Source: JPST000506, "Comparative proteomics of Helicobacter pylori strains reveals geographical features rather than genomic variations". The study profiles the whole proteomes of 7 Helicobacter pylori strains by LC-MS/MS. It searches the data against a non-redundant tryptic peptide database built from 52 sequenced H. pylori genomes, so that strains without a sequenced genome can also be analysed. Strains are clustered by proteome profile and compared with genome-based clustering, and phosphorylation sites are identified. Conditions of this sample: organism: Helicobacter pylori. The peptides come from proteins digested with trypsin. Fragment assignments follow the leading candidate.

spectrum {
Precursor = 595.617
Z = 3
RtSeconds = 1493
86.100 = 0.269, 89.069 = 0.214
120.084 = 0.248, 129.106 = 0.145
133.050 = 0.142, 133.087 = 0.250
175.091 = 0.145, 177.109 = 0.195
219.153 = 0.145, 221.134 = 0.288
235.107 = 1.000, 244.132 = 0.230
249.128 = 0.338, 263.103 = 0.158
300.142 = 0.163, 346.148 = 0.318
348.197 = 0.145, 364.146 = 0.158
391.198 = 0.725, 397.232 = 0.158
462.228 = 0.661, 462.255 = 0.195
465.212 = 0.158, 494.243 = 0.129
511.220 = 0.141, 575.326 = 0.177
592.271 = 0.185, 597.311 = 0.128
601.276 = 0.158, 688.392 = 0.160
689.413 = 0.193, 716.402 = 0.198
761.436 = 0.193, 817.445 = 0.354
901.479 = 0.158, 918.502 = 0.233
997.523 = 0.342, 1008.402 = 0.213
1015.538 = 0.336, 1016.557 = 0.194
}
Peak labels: y2 +D[Dehydrated]K 244.13 | y3 +F 391.20 | y4 +A 462.23 | y5 +I 575.33 | y6 +I 688.39 | y7 +E 817.45 | y8 +T 918.50 | y9 +P 1015.54 | b2 +DF 263.10 | b3 +T 364.15 | b4 +F 511.22 | y8-NH3 901.48 | y9-H2O 997.52 | b5-H2O 592.27 | a2 235.11
Match: DFTFVC[Carbamidomethyl]PTEIIAFD[Dehydrated]K (strong, 90%)
Modifications: carbamidomethylation on C6 and dehydration on D14 | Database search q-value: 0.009 | From protein: Alkyl hydroperoxide reductase C (ahpC, P21762) | Residues: 44-58 | Taxon: Helicobacter pylori | Measured neutral mass: 1783.829 Da | Residues whose order the peaks leave open: D1-F2, V5-C6, D14-K15